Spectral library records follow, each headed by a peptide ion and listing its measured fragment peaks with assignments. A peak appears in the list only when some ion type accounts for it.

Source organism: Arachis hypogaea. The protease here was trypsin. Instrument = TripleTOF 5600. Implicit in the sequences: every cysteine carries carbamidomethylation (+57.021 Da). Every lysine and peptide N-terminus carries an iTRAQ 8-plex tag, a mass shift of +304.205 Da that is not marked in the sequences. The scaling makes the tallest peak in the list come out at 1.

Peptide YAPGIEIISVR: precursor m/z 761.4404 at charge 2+
175.1183(0.05) y1,
305.2095(0.03) intact tag,
397.2083(0.03) int(PGIE),
440.2723(0.03) a1,
468.2738(0.20) b1,
474.3011(0.02) y4,
511.3105(0.02) a2,
539.3057(0.12) b2,
587.3898(0.04) y5,
716.4222(0.02) y6,
829.5039(0.01) y7,
886.5360(0.02) y8,
935.5113(0.03) b6,
983.5958(0.26) y9,
1036.6099(0.01) y10-H2O,
1054.6349(0.12) y10,
1521.8870(1.00) precursor
Certainty: 99%